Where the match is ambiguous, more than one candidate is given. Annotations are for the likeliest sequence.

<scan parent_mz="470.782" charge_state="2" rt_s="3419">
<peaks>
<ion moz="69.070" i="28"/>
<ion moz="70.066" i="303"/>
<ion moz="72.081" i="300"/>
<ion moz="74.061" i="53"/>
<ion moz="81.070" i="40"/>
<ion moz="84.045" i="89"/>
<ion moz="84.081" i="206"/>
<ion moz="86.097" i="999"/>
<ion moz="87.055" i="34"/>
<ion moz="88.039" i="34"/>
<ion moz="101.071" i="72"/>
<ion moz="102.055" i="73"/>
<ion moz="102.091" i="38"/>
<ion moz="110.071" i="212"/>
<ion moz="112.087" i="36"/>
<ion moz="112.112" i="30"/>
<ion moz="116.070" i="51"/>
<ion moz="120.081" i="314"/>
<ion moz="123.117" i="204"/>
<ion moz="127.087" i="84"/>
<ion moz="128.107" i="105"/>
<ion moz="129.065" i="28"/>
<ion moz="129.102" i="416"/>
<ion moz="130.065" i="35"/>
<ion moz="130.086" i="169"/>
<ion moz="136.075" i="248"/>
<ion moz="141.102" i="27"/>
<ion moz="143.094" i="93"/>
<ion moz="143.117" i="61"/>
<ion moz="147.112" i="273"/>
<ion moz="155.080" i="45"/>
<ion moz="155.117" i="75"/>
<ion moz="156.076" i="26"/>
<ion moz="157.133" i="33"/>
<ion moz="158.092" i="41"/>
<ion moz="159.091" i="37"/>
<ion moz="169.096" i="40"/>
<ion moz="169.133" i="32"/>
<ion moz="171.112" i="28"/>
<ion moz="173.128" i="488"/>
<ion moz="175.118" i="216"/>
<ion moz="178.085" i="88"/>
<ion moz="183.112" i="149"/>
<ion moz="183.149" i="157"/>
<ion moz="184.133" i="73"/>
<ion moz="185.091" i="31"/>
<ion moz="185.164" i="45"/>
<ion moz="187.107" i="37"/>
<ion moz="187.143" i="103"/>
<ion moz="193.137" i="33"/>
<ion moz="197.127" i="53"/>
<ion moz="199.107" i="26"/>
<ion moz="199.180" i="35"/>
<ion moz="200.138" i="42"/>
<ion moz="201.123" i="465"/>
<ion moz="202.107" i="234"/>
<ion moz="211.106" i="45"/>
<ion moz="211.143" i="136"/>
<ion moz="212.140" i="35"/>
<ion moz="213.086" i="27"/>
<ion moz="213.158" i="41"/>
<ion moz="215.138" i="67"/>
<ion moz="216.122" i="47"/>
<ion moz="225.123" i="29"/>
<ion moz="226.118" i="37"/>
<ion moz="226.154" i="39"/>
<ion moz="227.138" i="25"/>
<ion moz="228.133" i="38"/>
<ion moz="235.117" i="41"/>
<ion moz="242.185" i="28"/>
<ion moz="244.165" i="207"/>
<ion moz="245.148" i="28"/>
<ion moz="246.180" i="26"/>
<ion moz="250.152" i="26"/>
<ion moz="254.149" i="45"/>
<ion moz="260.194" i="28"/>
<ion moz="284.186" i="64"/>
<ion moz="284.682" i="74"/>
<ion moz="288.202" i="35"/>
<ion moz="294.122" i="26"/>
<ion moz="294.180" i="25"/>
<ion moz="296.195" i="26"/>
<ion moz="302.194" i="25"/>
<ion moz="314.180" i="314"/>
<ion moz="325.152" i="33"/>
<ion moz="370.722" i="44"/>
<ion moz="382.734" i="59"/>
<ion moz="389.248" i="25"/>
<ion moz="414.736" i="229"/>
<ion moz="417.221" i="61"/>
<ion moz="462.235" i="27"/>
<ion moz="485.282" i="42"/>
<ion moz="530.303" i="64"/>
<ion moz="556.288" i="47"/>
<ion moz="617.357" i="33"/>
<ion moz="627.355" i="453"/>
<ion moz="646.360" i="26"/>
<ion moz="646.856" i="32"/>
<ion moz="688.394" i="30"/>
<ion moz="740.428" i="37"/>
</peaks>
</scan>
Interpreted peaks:
y1 +R 175.118
y3 +QN 417.221
y4 +L 530.303
y5 +P 627.355
y5++ 314.180
y6 +L 740.428
y6++ 370.722
b2 +SL 201.123
y1-NH3 158.092
b2-H2O 183.112
b3-H2O 296.195
a2 173.128
imm P 70.066
imm Q-NH3 84.045
imm L/I 86.097
imm N 87.055
imm Q 101.071
imm R-NH3 112.087
ID: SLLPLQNR (fairly high)
Elemental formula: C41H73N13O12 | Bonds covered: 5 of 7 | From protein: A-kinase anchor protein 9 (Akap9, Q70FJ1) | Neutral mass: 939.549 Da | Order taken from the database: S1-L2, Q6-N7

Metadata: Origin (species): Mus musculus. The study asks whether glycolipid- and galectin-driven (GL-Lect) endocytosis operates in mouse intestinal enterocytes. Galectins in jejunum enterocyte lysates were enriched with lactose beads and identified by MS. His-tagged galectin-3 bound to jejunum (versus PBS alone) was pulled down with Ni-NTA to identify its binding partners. The sample: strain: C57BL/6; material: jejunum enterocytes. Digestion: trypsin. Fragmentation was carried out by HCD.